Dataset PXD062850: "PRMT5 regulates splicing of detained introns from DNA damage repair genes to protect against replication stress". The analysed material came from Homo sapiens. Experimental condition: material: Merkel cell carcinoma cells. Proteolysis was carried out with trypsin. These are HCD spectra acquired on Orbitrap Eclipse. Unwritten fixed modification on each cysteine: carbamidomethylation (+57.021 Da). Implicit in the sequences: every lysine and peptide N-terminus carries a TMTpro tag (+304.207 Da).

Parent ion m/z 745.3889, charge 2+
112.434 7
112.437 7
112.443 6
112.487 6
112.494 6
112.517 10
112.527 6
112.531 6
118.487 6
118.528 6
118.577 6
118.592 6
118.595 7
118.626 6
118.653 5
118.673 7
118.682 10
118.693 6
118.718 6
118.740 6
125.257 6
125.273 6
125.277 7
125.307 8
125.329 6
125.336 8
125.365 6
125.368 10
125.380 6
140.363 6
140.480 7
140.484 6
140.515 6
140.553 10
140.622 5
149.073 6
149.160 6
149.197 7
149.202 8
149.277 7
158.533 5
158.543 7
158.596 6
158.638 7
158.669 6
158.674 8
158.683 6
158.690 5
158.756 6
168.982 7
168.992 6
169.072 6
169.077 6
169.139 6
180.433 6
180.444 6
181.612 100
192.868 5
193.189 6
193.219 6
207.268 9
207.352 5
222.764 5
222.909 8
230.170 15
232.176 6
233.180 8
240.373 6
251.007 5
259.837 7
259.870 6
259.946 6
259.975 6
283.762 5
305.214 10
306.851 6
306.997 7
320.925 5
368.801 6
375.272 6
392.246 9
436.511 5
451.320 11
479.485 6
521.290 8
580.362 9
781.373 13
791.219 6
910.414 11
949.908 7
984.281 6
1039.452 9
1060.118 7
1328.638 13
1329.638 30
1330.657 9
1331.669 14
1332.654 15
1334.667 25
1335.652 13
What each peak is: 451.32 is y1 | 580.36 is y2 | 392.25 is b1 | 521.29 is b2 | 781.37 is b4 | 910.41 is b5 | 1039.45 is b6 | 305.21 is whole tag
Interpretation: SEMEEEK 90%
Mods: only the fixed ones; Calculated monoisotopic mass: 1488.7627 Da; Mass error: +0.4 ppm; Bonds covered: 5 of 6; Neutral mass: 1488.763 Da; Stretches of unproven order: M3-E4